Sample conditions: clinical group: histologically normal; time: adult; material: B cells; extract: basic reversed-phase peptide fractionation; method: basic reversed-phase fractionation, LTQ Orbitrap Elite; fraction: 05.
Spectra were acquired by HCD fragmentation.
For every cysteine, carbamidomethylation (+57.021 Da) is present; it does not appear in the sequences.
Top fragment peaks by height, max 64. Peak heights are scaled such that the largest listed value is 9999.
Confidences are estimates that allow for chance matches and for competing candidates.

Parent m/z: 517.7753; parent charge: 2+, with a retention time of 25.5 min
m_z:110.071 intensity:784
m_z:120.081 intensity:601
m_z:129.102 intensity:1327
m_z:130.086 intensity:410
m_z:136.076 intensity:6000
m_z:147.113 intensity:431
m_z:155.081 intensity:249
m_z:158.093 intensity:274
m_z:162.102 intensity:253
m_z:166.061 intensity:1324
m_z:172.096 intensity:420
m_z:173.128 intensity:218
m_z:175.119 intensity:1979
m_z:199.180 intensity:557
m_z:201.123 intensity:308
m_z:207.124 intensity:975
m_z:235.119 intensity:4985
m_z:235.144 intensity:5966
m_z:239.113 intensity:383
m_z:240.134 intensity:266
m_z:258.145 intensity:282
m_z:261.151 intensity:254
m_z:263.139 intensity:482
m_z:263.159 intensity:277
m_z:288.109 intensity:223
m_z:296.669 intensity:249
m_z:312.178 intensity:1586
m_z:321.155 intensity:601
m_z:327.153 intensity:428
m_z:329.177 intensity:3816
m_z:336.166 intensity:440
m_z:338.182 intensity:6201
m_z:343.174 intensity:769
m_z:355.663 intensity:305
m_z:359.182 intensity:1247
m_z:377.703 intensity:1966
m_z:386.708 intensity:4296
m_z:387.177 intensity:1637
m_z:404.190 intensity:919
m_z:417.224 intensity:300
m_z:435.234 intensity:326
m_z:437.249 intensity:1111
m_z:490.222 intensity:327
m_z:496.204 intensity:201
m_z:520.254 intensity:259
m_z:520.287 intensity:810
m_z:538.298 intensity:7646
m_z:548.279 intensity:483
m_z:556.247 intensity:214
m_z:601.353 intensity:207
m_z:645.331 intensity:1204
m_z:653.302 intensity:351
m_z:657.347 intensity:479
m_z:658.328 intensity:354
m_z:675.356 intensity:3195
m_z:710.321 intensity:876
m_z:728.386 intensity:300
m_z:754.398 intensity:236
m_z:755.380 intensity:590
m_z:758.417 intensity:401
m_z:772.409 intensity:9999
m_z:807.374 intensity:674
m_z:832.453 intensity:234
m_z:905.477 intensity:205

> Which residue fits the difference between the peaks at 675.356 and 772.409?
A residue mass of 97.053, that of proline (P), matches the observed gap of 97.053.

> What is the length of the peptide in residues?
8 residues.

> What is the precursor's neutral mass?
The calculation (m/z − 1.00728) × 2 returns 1033.536 Da.

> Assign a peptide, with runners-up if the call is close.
{"YVPHTVYR": 0.99}

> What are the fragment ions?
y1 (175.119); y2 (338.182); y3 (437.249); y4 (538.298); y5 (675.356); y6 (772.409); y6++ (386.708); b2 (263.139); y1-NH3 (158.093); y2-NH3 (321.155); y4-H2O (520.287); y5-H2O (657.347); y5-NH3 (658.328); y5-H2O++ (329.177); y6-H2O (754.398); y6-NH3 (755.380); y6-H2O++ (377.703); a2 (235.144); int(TV-CO) (173.128); int(TV) (201.123); int(PH-CO) (207.124); int(PH) (235.119); int(HT) (239.113); int(PHT) (336.166); int(VPHT) (435.234); immonium H (110.071); immonium Y (136.076)
Probably co-isolated: KFLPSTANR, charge 2, m/z 517.29; its peaks: y5 (548.279); y6 (645.331); y7 (758.417); y8 (905.477)